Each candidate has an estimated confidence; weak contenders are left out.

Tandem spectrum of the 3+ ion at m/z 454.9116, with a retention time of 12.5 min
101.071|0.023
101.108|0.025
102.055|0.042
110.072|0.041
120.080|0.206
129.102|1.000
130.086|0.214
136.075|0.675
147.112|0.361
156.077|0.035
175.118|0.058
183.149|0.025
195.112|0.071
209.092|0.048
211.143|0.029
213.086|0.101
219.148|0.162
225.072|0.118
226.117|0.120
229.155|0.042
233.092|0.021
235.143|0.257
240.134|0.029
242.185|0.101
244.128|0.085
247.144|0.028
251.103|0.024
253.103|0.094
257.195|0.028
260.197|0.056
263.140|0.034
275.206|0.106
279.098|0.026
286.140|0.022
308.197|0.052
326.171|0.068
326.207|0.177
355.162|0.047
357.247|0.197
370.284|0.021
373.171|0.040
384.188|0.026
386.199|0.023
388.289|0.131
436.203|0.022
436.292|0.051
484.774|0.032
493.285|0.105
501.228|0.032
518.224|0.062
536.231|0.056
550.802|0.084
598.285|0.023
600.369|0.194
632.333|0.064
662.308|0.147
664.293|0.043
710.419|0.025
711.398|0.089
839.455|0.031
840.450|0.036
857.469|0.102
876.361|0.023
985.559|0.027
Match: VYDKEQPDLKK
Assignment confidence: near certain
PTMs: none
Molecular formula: C61H99N15O20
Precursor error: -4.5 ppm
Explained intensity: 70%
Protein's organism: Nitrospira moscoviensis
Ions assigned: 101.071 is immonium Q, 101.108 is immonium K, 102.055 is immonium E, 129.102 is y1-H2O, 130.086 is y1-NH3, 136.075 is immonium Y, 147.112 is y1, 213.086 is PD internal, 226.117 is QP internal, 235.143 is a2, 242.185 is LK internal, 244.128 is DK internal, 251.103 is YD-CO internal, 257.195 is y2-H2O, 263.140 is b2, 275.206 is y2, 279.098 is YD internal, 326.171 is PDL internal, 355.162 is EQP internal, 373.171 is DKE internal, 386.199 is KEQ internal, 388.289 is y3, 484.774 is y8-NH3++, 493.285 is y8++, 501.228 is DKEQ internal, 536.231 is YDKE internal, 550.802 is y9++, 600.369 is y5, 632.333 is y10++, 710.419 is y6-H2O, 711.398 is y6-NH3, 839.455 is y7-H2O, 840.450 is y7-NH3, 857.469 is y7, 985.559 is y8

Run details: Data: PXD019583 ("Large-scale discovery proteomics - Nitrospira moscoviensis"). The origin of the sample is Nitrospira moscoviensis. The sample: run type: fraction series; strain: M-1; genome: NZ_CP011801.1; material: cells; medium: NOB mineral salts medium with nitrite; setting: membrane bioreactor, steady state; extract: soluble protein fraction, high pH reversed-phase fractionated; fraction: high pH fraction 2. The peptides result from digestion with trypsin. MS/MS acquired on Q Exactive.